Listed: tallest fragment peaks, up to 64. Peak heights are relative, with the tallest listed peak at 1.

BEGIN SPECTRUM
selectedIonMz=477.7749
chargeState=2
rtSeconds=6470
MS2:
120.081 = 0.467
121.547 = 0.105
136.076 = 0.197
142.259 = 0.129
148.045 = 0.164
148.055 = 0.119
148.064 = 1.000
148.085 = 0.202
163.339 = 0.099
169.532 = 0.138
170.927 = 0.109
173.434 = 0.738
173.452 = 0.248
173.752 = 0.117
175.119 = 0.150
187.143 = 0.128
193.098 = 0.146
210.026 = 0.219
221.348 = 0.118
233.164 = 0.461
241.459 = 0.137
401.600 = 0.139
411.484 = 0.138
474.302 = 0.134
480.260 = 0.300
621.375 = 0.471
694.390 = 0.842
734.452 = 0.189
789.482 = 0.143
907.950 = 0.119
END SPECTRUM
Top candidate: GYIFSLVR
Confidence in the match: 98%
Runners-up: none
Chemical formula: C46H71N11O11 | Calculated monoisotopic mass: 953.5335 Da | Precursor error: +1.9 ppm | Intensity explained: 23% | Backbone bonds with an ion: 4 of 7 | Order not fixed by the main ion series: G1-Y2, S5-V7
Peak labels: y1 at 175.119, y4 at 474.302, y5 at 621.375, y6 at 734.452, a2 at 193.098, imm. F at 120.081, imm. Y at 136.076

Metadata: The sample under study is from Mus musculus. Sample conditions: material: testis lysate; treatment: SLX/SLXL1 antibody immunoprecipitation. Cleavage enzyme: trypsin. Tandem mass spectra were obtained by HCD.